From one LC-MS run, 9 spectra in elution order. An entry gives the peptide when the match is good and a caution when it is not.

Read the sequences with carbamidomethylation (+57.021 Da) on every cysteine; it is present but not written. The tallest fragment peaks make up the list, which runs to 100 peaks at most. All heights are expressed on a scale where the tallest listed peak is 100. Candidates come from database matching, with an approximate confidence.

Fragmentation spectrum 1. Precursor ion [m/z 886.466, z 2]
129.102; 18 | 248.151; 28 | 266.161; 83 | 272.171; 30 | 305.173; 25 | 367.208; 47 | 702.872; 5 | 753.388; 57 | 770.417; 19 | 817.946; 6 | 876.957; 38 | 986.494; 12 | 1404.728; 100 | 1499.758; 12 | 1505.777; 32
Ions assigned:
ion	m/z
y2	272.171
y8	770.417
y10	986.494
y14	1404.728
y14²⁺	702.872
y15	1505.777
y15²⁺	753.388
b2	266.161
b3	367.208
b15	1499.758
b2-H2O	248.151
parent-H2O²⁺	876.957
Possible sequences:
#1 HKTPAHITDAALGGEPR isolated at M+1: 0.90
Calculated mass: 1769.9173 Da | Explained intensity: 90% | Protein's organism: Pseudomonas putida | Observed mass: 1770.917 Da (M+1 peak) | Stretches of unproven order: H1-K2, P4-I7, T8-D9, A10-E15, P16-R17

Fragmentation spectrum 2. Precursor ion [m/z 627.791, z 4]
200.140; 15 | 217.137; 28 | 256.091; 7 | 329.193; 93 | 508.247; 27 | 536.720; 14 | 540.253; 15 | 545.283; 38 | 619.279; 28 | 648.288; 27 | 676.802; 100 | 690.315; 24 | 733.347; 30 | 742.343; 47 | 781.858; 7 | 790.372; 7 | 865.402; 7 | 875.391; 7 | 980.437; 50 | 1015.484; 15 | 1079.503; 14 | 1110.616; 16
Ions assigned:
ion	m/z
y7	865.402
y8	980.437
y9	1079.503
y9²⁺	540.253
y11²⁺	648.288
y12²⁺	676.802
y13²⁺	733.347
y14²⁺	790.372
b6	742.343
y14-NH3²⁺	781.858
Possible sequences:
#1 ADKTYYWNLGSEVDTDKQMDK isolated at M+1: 0.90
Calculated mass: 2506.1322 Da | Explained intensity: 49% | Protein's organism: Pseudomonas putida | Observed mass: 2507.135 Da (M+1 peak) | Stretches of unproven order: A1-Y6, S11-E12, T15-K21

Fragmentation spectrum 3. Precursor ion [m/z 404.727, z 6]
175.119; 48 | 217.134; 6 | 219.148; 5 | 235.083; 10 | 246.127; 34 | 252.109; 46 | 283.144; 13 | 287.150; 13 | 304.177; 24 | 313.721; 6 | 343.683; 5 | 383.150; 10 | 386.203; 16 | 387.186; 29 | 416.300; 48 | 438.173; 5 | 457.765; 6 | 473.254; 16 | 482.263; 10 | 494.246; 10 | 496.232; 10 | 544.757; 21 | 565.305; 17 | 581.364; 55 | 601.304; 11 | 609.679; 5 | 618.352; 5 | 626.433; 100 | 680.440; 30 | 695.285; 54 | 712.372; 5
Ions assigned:
ion	m/z
y1	175.119
y3	416.300
y5	626.433
y5²⁺	313.721
y15³⁺	609.679
b2	252.109
b3	383.150
b4	496.232
b2-NH3	235.083
Possible sequences:
#1 NHMLVGGIRPHFYCLPILKR isolated at M+2: 0.90
Calculated mass: 2420.3086 Da | Explained intensity: 42% | Protein's organism: Pseudomonas putida | Observed mass: 2422.318 Da (M+2 peak) | Stretches of unproven order: N1-H2, G6-L15, P16-I17, L18-K19

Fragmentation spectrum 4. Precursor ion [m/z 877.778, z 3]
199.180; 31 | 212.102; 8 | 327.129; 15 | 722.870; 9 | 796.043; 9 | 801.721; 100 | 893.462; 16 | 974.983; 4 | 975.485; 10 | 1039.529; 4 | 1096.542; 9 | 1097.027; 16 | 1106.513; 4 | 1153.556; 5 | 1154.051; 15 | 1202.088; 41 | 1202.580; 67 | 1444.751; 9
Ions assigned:
ion	m/z
y10	1106.513
y13	1444.751
y13²⁺	722.870
y17²⁺	893.462
y18²⁺	974.983
y20²⁺	1096.542
y21²⁺	1153.556
y22²⁺	1202.088
y22³⁺	801.721
b10-H2O	1039.529
a2	199.180
internal PND	327.129
y18²⁺ iso1	975.485
y21²⁺ iso1	1154.051
y22²⁺ iso1	1202.580
Possible sequences:
#1 LLPNDQYAAAQPIKNAEAWEATSK isolated at M+2: 0.35
#2 LLPNDQ(deam)YAAAQPIKNAEAWEATSK isolated at M+1: 0.25
#3 LLPN(deam)DQYAAAQPIKNAEAWEATSK isolated at M+1: 0.25
#4 none of these: 0.15
A deamidated peptide is hard to tell from a heavier isotope of the unmodified one.
Protein's organism: Pseudomonas putida | Observed mass: 2630.312 Da (M+2 peak)

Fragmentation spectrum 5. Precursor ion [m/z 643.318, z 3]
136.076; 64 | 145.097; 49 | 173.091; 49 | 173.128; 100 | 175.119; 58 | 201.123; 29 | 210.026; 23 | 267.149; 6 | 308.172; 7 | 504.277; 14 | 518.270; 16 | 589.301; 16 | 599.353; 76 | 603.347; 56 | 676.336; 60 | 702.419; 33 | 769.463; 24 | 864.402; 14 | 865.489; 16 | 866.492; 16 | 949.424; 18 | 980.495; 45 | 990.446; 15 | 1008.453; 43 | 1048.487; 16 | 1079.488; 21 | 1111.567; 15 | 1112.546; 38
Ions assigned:
ion	m/z
y1	175.119
y4	518.270
y5	589.301
y6	676.336
y8	864.402
y10	1008.453
y11	1079.488
b2	201.123
y10-H2O	990.446
a2	173.128
Possible sequences:
#1 SLSSVFNIAGSGMSAQNTR isolated at M+1: 0.90
Calculated mass: 1925.9265 Da | Explained intensity: 40% | Protein's organism: Pseudomonas putida | Observed mass: 1926.932 Da (M+1 peak) | Stretches of unproven order: S1-L2, S3-I8, G10-S11, G12-M13, Q16-T18

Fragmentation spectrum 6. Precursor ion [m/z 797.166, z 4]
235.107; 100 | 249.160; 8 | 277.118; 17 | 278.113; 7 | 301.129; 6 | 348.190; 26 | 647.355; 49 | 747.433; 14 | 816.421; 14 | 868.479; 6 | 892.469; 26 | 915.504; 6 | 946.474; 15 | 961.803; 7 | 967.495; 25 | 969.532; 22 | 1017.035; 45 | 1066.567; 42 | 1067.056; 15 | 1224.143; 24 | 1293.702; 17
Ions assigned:
ion	m/z
y8	915.504
y18²⁺	967.495
y19²⁺	1017.035
y20²⁺	1066.567
y23²⁺	1224.143
y23³⁺	816.421
y26³⁺	946.474
b2	235.107
b3	348.190
internal YN	278.113
Possible sequences:
#1 SFLYNIDSLVVFKQNNAGTSAGQQDIARK isolated at M+1: 0.90
Calculated mass: 3183.6313 Da | Explained intensity: 62% | Protein's organism: Pseudomonas putida | Observed mass: 3184.635 Da (M+1 peak) | Stretches of unproven order: S1-F2, Y4-I6, D7-L9, F12-A21, G22-K29

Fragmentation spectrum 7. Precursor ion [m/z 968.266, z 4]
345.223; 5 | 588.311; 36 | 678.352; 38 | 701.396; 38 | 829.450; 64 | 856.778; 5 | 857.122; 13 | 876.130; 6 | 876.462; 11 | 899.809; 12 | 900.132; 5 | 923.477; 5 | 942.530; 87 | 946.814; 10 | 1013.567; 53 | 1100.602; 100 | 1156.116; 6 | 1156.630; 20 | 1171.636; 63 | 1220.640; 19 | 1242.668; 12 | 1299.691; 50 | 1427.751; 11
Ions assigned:
ion	m/z
y3	345.223
y5	588.311
y6	701.396
y7	829.450
y8	942.530
y9	1013.567
y10	1100.602
y11	1171.636
y12	1242.668
y13	1299.691
y14	1427.751
b6	678.352
b22²⁺	1156.116
b23²⁺	1220.640
b24³⁺	856.778
b17-NH3²⁺	876.462
Possible sequences:
#1 RATSYVPGSIASITHKVDVNTLEQGAASALQLNEIGR isolated at M+3: 0.90
Calculated mass: 3866.0286 Da | Explained intensity: 89% | Protein's organism: Pseudomonas putida | Observed mass: 3869.035 Da (M+3 peak) | Stretches of unproven order: R1-V6, P7-L22, N33-E34, I35-R37

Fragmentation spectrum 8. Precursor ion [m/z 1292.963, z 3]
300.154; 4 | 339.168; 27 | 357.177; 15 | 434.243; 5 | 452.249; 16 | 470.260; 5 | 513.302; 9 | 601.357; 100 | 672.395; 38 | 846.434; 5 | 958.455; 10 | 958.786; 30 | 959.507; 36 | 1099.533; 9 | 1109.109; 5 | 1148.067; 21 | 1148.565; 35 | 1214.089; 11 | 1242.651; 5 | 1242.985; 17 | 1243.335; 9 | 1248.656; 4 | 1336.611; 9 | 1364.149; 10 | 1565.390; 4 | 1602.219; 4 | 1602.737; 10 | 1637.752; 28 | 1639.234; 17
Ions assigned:
ion	m/z
y6	601.357
y7	672.395
b3	300.154
b8	846.434
b9	959.507
b21²⁺	1148.067
b29²⁺	1602.219
b30²⁺	1637.752
internal PTAS	357.177
internal PTASL	470.260
b21²⁺ iso1	1148.565
Possible sequences:
#1 DLAFKDGVIPAAQIHQCEMAVMADNFACVAPTASLI isolated at M+2: 0.60
#2 none of these: 0.40
Observed mass: 3875.867 Da (M+2 peak)

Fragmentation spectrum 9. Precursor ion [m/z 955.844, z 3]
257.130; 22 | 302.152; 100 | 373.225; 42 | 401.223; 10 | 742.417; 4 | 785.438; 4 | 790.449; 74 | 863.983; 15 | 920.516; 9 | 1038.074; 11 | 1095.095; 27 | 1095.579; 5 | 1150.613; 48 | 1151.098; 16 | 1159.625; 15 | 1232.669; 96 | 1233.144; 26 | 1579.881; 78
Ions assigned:
ion	m/z
y15	1579.881
y15²⁺	790.449
y16²⁺	863.983
y17²⁺	920.516
y20²⁺	1095.095
y22²⁺	1232.669
b3	302.152
b4	401.223
y21-NH3²⁺	1150.613
a4	373.225
Possible sequences:
#1 IGMVFQDYALFPHLTVAQNIAFGIAK isolated at M+1: 0.55
#2 none of these: 0.45
Observed mass: 2864.510 Da (M+1 peak)

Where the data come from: The sample comes from Pseudomonas putida KT2440. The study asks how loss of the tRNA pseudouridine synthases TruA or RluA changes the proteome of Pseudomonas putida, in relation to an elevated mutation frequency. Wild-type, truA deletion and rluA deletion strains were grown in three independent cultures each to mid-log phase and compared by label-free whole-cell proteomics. The peptides result from digestion with trypsin. For these measurements the instrument was LTQ Orbitrap XL.